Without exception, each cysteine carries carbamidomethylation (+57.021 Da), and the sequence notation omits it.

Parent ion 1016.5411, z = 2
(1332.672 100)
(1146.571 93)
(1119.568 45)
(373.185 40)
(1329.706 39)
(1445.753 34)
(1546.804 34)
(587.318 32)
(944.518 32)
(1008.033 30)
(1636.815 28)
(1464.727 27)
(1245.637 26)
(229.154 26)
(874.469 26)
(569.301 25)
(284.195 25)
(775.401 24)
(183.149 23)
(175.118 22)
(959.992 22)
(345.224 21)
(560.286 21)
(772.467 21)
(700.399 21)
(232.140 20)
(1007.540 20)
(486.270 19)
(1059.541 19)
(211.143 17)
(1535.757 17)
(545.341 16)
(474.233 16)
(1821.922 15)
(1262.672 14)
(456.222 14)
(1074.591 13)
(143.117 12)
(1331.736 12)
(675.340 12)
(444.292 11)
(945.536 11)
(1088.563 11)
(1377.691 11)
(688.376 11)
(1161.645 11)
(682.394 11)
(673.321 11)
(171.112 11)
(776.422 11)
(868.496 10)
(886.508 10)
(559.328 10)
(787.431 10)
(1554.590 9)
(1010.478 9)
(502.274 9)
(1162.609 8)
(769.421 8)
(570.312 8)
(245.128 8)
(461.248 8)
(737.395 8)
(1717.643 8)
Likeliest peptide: IPFQTISVSDGDQVTVLGR, probability 99%
Error: +2.0 ppm; Intensity explained: 63%; Bond coverage: 15 of 18
Peaks accounted for:
1332.672  y13
1146.571  y11
373.185  int(PFQ)
1445.753  y14
1546.804  y15
587.318  b5
944.518  y9
1008.033  prec-NH3^2+
1245.637  y12
569.301  b5-H2O
183.149  a2
175.118  y1
959.992  y18^2+
345.224  y3
772.467  y7
700.399  b6
232.140  y2
1007.540  prec-H2O^2+
486.270  b4
1059.541  y10
211.143  b2
545.341  y5
474.233  int(PFQT)
1821.922  y17
143.117  int(LG-CO)
444.292  y4
1088.563  b10
682.394  b6-H2O
171.112  int(LG)
868.496  b8-H2O
886.508  b8
787.431  b7
769.421  b7-H2O
245.128  int(PF)

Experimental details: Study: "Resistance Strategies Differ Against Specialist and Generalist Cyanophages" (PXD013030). Experimental condition: organism: Synechococcus; treatment: cyanophage infection. Proteolysis: trypsin. Fragmentation: HCD; instrument: Q Exactive.